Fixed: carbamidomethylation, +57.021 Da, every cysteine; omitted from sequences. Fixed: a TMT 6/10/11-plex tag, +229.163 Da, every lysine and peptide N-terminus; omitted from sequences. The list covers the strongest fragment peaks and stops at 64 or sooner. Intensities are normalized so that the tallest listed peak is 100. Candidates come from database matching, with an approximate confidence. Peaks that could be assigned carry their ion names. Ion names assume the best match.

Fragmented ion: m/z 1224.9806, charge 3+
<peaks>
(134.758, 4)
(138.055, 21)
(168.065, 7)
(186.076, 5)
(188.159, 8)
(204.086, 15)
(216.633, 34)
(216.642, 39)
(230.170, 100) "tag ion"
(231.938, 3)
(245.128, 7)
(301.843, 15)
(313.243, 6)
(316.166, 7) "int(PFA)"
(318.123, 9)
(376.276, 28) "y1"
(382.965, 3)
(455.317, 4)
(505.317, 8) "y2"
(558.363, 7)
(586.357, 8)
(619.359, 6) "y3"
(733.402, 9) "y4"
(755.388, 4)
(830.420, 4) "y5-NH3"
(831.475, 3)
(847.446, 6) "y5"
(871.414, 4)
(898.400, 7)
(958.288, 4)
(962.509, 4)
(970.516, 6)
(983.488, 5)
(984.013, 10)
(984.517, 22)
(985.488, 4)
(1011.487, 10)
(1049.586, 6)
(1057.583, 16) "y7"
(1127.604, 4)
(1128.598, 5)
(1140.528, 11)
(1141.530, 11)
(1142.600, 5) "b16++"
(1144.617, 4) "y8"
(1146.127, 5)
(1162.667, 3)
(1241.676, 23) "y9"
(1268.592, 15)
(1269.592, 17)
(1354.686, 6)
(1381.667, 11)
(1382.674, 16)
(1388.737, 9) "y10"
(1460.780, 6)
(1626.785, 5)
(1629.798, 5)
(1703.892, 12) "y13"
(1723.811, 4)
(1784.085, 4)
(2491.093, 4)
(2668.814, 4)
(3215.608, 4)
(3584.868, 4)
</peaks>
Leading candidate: AHCAQSIEQLPM(ox)KPFAFPSPLNNNEK at M+1 (weak); else AHCAQSIEQLP(ox)MKPFAFPSPLNNNEK at M+1 (very weak); else AH(ox)CAQSIEQLPMKPFAFPSPLNNNEK at M+1 (very weak)
Same sequence; the site is what is uncertain.

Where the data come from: Source organism: Haliotis discus hannai. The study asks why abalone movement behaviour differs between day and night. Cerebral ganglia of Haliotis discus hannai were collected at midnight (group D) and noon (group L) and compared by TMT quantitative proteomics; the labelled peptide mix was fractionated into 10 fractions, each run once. Experimental condition: run type: fraction series; material: cerebral ganglion; time of day: 00:00 (group D) and 12:00 (group L) mixed in TMT set. Proteolysis was carried out with trypsin. MS instrument: LTQ FT | fragmentation: HCD.